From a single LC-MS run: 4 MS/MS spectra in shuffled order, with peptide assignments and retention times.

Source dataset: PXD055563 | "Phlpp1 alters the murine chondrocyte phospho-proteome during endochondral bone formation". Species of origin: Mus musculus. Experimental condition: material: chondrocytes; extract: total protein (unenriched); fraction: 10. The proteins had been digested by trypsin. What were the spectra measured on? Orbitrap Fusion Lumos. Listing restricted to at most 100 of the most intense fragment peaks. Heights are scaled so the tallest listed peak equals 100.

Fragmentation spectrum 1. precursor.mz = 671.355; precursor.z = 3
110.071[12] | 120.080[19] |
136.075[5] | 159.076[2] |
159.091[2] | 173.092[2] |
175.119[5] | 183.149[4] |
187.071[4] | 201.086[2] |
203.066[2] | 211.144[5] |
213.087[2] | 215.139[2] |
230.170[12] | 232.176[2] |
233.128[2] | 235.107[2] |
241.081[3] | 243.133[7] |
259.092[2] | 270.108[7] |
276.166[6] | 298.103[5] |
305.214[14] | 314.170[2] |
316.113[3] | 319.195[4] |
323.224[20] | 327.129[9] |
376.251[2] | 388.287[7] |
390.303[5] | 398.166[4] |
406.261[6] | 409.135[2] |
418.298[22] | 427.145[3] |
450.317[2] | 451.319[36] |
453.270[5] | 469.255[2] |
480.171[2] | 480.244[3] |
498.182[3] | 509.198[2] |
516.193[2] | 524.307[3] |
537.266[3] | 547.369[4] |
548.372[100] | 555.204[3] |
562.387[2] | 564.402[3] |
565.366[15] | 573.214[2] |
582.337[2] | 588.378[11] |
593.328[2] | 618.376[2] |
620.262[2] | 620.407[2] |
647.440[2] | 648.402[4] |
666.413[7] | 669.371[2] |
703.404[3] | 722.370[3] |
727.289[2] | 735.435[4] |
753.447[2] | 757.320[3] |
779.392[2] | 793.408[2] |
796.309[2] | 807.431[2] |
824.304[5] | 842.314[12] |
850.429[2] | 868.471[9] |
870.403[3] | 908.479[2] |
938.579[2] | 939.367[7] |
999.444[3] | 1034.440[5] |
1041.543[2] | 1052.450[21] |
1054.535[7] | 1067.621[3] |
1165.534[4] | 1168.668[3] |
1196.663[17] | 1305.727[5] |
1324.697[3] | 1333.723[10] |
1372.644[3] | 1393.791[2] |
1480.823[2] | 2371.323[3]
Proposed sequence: EGEEAGPGDPLLEAVPK[TMTpro]
Confidence: very strong, 99%
Other contenders: none
Peak annotations: a2+ (159.076), b2+ (187.071), int PGD (270.108), b3-H2O+ (298.103), cleaved tag (305.214), int LEA (314.170), b3+ (316.113), int GPGD (327.129), b4-H2O+ (427.145), y1+ (451.319), int PLLE (453.270), int PGDPL (480.244), b5-H2O+ (498.182), b5+ (516.193), int PLLEA (524.307), y2+ (548.372), b6-H2O+ (555.204), b6+ (573.214), int PGDPLL (593.328), y3+ (647.440), b8+ (727.289), b9-H2O+ (824.304), b9+ (842.314), b10+ (939.367), b11-H2O+ (1034.440), b11+ (1052.450), b12+ (1165.534)
RT (min): 89.5

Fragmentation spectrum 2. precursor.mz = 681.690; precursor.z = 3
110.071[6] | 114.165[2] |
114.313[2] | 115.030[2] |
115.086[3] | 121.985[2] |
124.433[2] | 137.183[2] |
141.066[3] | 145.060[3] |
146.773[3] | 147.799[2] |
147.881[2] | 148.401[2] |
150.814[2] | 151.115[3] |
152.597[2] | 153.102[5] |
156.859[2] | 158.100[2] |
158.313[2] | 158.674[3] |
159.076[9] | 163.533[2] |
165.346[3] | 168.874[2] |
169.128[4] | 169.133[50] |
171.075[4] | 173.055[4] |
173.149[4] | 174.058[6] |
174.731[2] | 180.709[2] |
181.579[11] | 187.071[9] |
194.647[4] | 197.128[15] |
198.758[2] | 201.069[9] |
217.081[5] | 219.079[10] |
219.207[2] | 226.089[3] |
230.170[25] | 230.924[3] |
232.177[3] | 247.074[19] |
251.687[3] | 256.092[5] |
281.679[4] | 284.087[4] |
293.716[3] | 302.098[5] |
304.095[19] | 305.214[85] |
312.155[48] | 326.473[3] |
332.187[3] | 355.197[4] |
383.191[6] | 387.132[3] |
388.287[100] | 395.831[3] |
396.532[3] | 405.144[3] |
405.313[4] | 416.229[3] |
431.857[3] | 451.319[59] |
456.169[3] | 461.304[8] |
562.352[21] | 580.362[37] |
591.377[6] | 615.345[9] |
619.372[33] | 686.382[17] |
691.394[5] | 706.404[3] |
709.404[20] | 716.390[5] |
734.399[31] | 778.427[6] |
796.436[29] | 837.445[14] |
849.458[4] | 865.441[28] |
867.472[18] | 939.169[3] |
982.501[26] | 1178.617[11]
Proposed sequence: MDGEK[TMTpro]PVDASEEK[TMTpro]
Confidence: very strong, 99%
Other contenders: none
Peak annotations: a2+ (219.079), b2+ (247.074), y2-H2O++ (281.679), int DGE-H2O (284.087), int DGE (302.098), b3+ (304.095), cleaved tag (305.214), int PVD (312.155), int PVDA (383.191), y1+ (451.319), y2-H2O+ (562.352), y2+ (580.362), int GEK[TMTpro] (619.372), y3-H2O+ (691.394), y3+ (709.404), int DGEK[TMTpro] (734.399), y4-H2O+ (778.427), y4+ (796.436), a5+ (837.445), y5-H2O+ (849.458), b5+ (865.441), y5+ (867.472), y6+ (982.501), y8+ (1178.617)
RT (min): 45.6

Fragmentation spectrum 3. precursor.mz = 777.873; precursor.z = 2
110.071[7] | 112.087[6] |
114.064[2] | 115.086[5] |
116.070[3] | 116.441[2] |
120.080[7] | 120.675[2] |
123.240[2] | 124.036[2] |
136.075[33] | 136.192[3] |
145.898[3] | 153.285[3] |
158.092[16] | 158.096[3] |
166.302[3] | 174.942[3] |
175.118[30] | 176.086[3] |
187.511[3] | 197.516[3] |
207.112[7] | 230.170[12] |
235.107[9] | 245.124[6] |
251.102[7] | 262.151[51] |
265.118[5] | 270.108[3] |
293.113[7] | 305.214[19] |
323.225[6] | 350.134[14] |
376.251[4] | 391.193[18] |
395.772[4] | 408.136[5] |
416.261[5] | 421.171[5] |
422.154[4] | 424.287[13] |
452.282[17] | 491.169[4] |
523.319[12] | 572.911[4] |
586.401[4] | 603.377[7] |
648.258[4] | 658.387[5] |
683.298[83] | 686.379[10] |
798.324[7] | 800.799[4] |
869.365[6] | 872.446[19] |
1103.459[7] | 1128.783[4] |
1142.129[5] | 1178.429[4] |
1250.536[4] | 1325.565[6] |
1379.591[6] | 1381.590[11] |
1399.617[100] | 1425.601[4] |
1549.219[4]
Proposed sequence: [TMTpro]-FAYADYEESR
Confidence: very strong, 99%
Other contenders: none
Peak annotations: imm. R-NH3 (112.087), imm. F (120.080), imm. Y (136.075), y1-NH3+ (158.092), y1+ (175.118), int AY-CO (207.112), int AY (235.107), y2-NH3+ (245.124), y2+ (262.151), int YE-CO (265.118), int YE (293.113), cleaved tag (305.214), int YAD (350.134), y3+ (391.193), int DYE (408.136), int AYAD (421.171), int YEE (422.154), a1+ (424.287), b1+ (452.282), b2+ (523.319), a3+ (658.387), y5+ (683.298), b3+ (686.379), y6+ (798.324), y7+ (869.365), b5+ (872.446), y9+ (1103.459)
RT (min): 68.5

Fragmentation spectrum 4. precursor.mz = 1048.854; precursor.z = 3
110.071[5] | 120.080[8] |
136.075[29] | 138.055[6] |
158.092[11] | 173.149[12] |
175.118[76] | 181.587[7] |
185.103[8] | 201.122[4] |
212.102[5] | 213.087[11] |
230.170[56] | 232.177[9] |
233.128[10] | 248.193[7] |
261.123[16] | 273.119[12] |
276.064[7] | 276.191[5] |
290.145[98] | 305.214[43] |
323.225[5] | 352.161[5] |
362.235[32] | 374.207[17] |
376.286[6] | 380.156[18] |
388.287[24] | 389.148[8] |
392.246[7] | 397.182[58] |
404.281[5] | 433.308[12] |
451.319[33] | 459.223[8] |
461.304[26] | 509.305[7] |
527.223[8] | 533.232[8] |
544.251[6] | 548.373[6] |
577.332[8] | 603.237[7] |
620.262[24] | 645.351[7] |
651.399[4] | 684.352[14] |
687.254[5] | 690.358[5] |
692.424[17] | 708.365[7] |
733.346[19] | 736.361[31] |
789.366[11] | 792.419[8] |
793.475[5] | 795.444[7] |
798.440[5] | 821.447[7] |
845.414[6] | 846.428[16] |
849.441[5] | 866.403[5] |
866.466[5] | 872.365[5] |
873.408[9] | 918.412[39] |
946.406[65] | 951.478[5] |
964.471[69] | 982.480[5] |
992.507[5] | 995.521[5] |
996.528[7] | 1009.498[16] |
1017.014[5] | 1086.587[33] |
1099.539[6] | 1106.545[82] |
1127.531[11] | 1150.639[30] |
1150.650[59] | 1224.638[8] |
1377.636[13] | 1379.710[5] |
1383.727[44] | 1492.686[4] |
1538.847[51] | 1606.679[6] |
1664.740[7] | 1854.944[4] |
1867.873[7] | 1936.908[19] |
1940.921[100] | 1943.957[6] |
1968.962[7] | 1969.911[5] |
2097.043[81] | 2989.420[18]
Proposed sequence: [TMTpro]-GVN[Deamidated]C[Carbamidomethyl]IDYYSGGDK[TMTpro]PYLISGADDR
Confidence: very strong, 99%
Other contenders: none
Peak annotations: imm. Y (136.075), y1-NH3+ (158.092), y1+ (175.118), y2-NH3+ (273.119), y2+ (290.145), cleaved tag (305.214), b1+ (362.235), int PYL (374.207), int N[Deamidated]C[Carbamidomethyl]I (389.148), a2+ (433.308), b2+ (461.304), y5+ (533.232), y6-NH3+ (603.237), y6+ (620.262), a4+ (708.365), y7+ (733.346), b4+ (736.361), a5+ (821.447), y8+ (846.428), b5+ (849.441), b6+ (964.471), y9+ (1009.498), a7+ (1099.539), y10+ (1106.545), b7+ (1127.531), b9+ (1377.636), y11+ (1538.847), y15+ (1854.944)
RT (min): 87.8